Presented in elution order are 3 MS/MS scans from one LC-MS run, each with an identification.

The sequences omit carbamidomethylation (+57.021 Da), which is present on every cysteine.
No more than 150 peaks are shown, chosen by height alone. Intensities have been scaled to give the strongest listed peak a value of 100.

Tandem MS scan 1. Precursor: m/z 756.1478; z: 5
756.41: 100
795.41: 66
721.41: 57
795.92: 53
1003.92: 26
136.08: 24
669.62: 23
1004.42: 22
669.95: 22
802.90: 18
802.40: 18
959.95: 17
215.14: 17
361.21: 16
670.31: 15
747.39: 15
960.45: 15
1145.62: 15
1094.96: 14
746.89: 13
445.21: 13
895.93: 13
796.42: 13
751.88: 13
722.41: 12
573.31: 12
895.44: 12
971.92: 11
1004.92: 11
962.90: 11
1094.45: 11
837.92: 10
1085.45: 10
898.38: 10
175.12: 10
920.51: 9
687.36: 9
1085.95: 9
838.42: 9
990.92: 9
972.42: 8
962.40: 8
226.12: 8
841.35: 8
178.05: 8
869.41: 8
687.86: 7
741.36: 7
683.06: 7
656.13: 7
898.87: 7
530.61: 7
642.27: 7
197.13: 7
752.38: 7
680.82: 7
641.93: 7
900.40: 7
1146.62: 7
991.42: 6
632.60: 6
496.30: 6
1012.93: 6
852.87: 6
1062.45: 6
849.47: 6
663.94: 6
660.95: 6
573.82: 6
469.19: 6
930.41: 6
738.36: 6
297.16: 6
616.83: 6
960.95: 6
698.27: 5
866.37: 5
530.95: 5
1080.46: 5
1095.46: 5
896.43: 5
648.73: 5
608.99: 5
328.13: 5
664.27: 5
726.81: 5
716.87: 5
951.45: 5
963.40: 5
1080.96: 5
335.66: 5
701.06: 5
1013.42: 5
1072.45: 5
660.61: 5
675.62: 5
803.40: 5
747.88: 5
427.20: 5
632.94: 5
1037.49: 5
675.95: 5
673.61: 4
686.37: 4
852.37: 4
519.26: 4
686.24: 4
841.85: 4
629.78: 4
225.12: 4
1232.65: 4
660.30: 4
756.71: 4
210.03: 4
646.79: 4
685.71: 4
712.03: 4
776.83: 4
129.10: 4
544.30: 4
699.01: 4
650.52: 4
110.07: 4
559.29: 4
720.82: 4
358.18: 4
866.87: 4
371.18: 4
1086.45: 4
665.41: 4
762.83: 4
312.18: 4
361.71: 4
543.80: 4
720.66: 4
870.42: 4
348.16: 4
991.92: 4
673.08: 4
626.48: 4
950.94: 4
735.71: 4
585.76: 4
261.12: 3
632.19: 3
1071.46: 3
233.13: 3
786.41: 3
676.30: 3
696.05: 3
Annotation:
* 175.12 = y1 +R
* 312.18 = y2 +H
* 496.30 = y4 +AI
* 721.41 = y6 +PQ
* 361.21 = y6++
* 849.47 = y7 +Q
* 920.51 = y8 +A
* 1145.62 = y10 +PQ
* 573.31 = y10++
* 1232.65 = y11 +S
* 616.83 = y11++
* 746.89 = y13++ +PY
* 795.41 = y14++ +P
* 530.61 = y14+++
* 900.40 = b8
* 776.83 = b14++
* 841.35 = b15++ +E
* 898.38 = b16++ +N
* 962.40 = b17++ +Q
* 641.93 = b17+++
* 1012.93 = b18++ +T
* 675.62 = b18+++
* 1094.45 = b19++ +Y
* 786.41 = y14-H2O++
* 1003.92 = b18-H2O++
* 1085.45 = b19-H2O++
* 197.13 = PV internal
* 226.12 = PQ internal
* 233.13 = YP-CO internal
* 261.12 = YP internal
* 297.16 = PQA internal
* 348.16 = PYS internal
* 358.18 = YPP internal
* 445.21 = PPYS internal
* 110.07 = immonium H
* 136.08 = immonium Y
* 361.71 = y6++ M+1
* 530.95 = y14+++ M+1
* 573.82 = y10++ M+1
* 642.27 = b17+++ M+1
* 675.95 = b18+++ M+1
* 722.41 = y6 M+1
* 747.39 = y13++ M+1
* 795.92 = y14++ M+1
* 796.42 = y14++ M+2
* 841.85 = b15++ M+1
* 962.90 = b17++ M+1
* 963.40 = b17++ M+2
* 1004.42 = b18-H2O++ M+1
* 1004.92 = b18-H2O++ M+2
* 1013.42 = b18++ M+1
* 1085.95 = b19-H2O++ M+1
* 1086.45 = b19-H2O++ M+2
* 1094.96 = b19++ M+1
* 1095.46 = b19++ M+2
* 1146.62 = y10 M+1
Candidate sequences: {"SSEPVREDSSGM(ox)HHENQTYPPYSPQAQPQAIHR": 0.98}
Mods: oxidation on M12
Elemental formula: C159H238N50O56S
Monoisotopic mass: 3775.7033 Da
Explained intensity: 47%

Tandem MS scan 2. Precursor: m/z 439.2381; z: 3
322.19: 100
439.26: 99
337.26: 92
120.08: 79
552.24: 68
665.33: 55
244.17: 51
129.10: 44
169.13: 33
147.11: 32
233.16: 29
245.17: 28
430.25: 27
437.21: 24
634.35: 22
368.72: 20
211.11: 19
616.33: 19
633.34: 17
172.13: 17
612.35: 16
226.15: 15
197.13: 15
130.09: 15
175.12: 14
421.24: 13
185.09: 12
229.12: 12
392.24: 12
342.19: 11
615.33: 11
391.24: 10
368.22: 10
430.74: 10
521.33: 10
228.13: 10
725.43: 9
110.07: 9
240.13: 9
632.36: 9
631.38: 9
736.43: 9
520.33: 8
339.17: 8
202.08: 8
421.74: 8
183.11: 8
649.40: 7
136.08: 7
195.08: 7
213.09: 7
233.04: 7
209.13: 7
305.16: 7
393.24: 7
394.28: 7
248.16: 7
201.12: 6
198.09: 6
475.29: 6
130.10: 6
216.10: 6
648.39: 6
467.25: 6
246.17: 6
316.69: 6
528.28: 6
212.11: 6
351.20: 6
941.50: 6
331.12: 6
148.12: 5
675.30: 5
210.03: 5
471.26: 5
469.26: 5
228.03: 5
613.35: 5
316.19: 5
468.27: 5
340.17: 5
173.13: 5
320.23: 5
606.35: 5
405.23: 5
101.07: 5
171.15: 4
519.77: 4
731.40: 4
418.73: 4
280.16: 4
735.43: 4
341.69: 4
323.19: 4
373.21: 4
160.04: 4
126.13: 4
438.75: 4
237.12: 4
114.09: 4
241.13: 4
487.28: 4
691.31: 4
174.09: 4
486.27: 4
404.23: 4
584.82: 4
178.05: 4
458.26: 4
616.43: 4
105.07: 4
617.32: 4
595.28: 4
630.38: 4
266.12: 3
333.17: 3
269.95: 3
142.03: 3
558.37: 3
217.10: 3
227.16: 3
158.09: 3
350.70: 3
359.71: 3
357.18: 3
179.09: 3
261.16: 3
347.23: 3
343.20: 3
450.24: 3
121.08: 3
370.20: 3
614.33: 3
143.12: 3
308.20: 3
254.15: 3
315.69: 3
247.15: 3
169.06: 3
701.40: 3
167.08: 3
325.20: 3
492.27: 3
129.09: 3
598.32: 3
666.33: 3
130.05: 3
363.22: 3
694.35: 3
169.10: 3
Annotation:
* 147.11 = y1 +K
* 248.16 = y2 +T
* 347.23 = y3 +V
* 475.29 = y4 +Q
* 612.35 = y5 +H
* 725.43 = y6 +I
* 363.22 = y6++
* 941.50 = y8 +SE
* 471.26 = y8++
* 528.28 = y9++ +N
* 584.82 = y10++ +L
* 261.16 = b2 +FL
* 129.10 = y1-H2O
* 130.09 = y1-NH3
* 458.26 = y4-NH3
* 418.73 = y7-H2O++
* 519.77 = y9-NH3++
* 233.16 = a2
* 101.07 = immonium Q
* 110.07 = immonium H
* 120.08 = immonium F
* 121.08 = immonium F M+1
* 130.10 = y1-H2O M+1
* 148.12 = y1 M+1
* 613.35 = y5 M+1
Candidate sequences: {"FLNSEIHQVTK": 0.99}
Mods: none
Elemental formula: C59H94N16O18
Monoisotopic mass: 1314.6932 Da
Explained intensity: 19%

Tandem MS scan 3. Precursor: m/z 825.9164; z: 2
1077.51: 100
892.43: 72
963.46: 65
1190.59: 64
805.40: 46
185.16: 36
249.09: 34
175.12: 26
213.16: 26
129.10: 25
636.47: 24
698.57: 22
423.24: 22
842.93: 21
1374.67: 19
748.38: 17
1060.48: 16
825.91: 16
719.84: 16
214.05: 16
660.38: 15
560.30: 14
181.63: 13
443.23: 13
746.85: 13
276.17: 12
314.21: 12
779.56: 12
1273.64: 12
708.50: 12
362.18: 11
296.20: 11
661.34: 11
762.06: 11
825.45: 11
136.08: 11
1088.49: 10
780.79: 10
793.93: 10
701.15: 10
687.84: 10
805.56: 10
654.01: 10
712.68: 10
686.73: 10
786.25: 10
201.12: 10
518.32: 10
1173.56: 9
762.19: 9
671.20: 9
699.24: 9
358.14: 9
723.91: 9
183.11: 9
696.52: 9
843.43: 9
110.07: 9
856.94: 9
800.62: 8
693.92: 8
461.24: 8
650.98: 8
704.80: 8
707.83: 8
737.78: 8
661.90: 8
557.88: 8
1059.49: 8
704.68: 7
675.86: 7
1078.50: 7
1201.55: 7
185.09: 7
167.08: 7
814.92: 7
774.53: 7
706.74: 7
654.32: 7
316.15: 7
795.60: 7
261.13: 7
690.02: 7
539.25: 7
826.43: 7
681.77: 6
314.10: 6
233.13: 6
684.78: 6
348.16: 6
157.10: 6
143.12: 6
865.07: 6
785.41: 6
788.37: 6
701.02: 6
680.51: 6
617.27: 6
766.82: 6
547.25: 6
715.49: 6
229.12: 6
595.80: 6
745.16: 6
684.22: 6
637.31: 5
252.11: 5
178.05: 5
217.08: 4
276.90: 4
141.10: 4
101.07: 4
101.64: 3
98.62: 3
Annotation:
* 175.12 = y1 +R
* 276.17 = y2 +T
* 423.24 = y3 +F
* 560.30 = y4 +H
* 661.34 = y5 +T
* 748.38 = y6 +S
* 805.40 = y7 +G
* 892.43 = y8 +S
* 963.46 = y9 +A
* 1077.51 = y10 +N
* 539.25 = y10++
* 1190.59 = y11 +L
* 595.80 = y11++
* 719.84 = y13++ +TM(ox)
* 213.16 = b2 +LV
* 314.21 = b3 +T
* 461.24 = b4 +M(ox)
* 788.37 = y7-NH3
* 1059.49 = y10-H2O
* 1060.48 = y10-NH3
* 1173.56 = y11-NH3
* 1374.67 = y13-CH4SO
* 687.84 = y13-CH4SO++
* 296.20 = b3-H2O
* 443.23 = b4-H2O
* 185.16 = a2
* 183.11 = VT-H2O internal
* 201.12 = VT internal
* 233.13 = M(ox)L-CO internal
* 249.09 = TM(ox) internal
* 261.13 = M(ox)L internal
* 348.16 = VTM(ox) internal
* 362.18 = TM(ox)L internal
* 110.07 = immonium H
* 1078.50 = y10 M+1
Candidate sequences: {"LVTM(ox)LNASGSTHFTR": 0.99}
Mods: oxidation on M4
Elemental formula: C70H115N21O23S
Monoisotopic mass: 1649.8195 Da
Explained intensity: 52%

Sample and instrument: Material from Mus musculus was analysed. Conditions of this sample: material: keratinocytes; genotype: Cre-inducible TurboID-MAP3K1 transgenic. Enzyme: trypsin. How were the spectra acquired? On Orbitrap Eclipse, using HCD.